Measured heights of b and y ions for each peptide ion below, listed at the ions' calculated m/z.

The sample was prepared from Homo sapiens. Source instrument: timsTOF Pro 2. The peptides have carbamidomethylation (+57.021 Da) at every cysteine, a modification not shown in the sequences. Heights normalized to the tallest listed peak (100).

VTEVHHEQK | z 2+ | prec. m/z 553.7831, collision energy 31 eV
> 330.166 [49] <b3>
> 429.234 [100] <b4>
> 541.273 [44] <y4>
> 678.332 [40] <y5>
> 777.400 [18] <y6>
> 906.443 [40] <y7>
> 1007.490 [38] <y8>

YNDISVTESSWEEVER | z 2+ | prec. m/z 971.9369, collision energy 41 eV
> 278.114 [58] <b2>
> 304.162 [70] <y2>
> 393.140 [70] <b3>
> 403.230 [100] <y3>
> 506.225 [73] <b4>
> 532.273 [67] <y4>
> 593.257 [51] <b5>
> 661.315 [48] <y5>
> 692.325 [65] <b6>
> 793.373 [47] <b7>
> 847.394 [27] <y6>
> 1009.447 [15] <b9>
> 1021.458 [12] <y8>
> 1251.549 [32] <y10>
> 1350.617 [14] <y11>

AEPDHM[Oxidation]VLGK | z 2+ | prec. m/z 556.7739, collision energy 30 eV
> 317.218 [69] <y3>
> 416.287 [90] <y4>
> 550.226 [52] <b5>
> 563.322 [73] <y5>
> 697.261 [84] <b6>
> 700.381 [48] <y6>
> 796.329 [34] <b7>
> 815.408 [48] <y7>
> 909.413 [18] <b8>
> 912.461 [94] <y8>
> 966.435 [100] <b9>

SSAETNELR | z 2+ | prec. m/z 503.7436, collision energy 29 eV
> 246.108 [20] <b3>
> 288.203 [41] <y2>
> 375.151 [6] <b4>
> 417.246 [42] <y3>
> 476.199 [12] <b5>
> 531.289 [48] <y4>
> 632.336 [100] <y5>
> 761.379 [51] <y6>
> 832.416 [76] <y7>
> 919.448 [15] <y8>

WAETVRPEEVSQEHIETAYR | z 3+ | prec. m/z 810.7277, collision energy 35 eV
> 409.219 [31] <y3>
> 445.230 [66] <y7^2>
> 510.267 [31] <y4>
> 573.781 [44] <y9^2>
> 617.297 [100] <y10^2>
> 639.310 [49] <y5>
> 752.394 [35] <y6>
> 889.453 [14] <y7>
> 896.437 [51] <b15^2>

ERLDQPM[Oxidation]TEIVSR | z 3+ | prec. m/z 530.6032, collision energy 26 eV
> 262.151 [9] <y2>
> 321.664 [16] <b5^2>
> 361.219 [20] <y3>
> 370.190 [14] <b6^2>
> 443.708 [22] <b7^2>
> 474.303 [20] <y4>
> 474.745 [41] <y8^2>
> 494.232 [21] <b8^2>
> 514.262 [6] <b4>
> 603.346 [55] <y5>
> 642.321 [100] <b5>
> 704.394 [23] <y6>
> 851.429 [6] <y7>
> 886.409 [3] <b7>
> 948.482 [6] <y8>
> 1116.499 [3] <b9>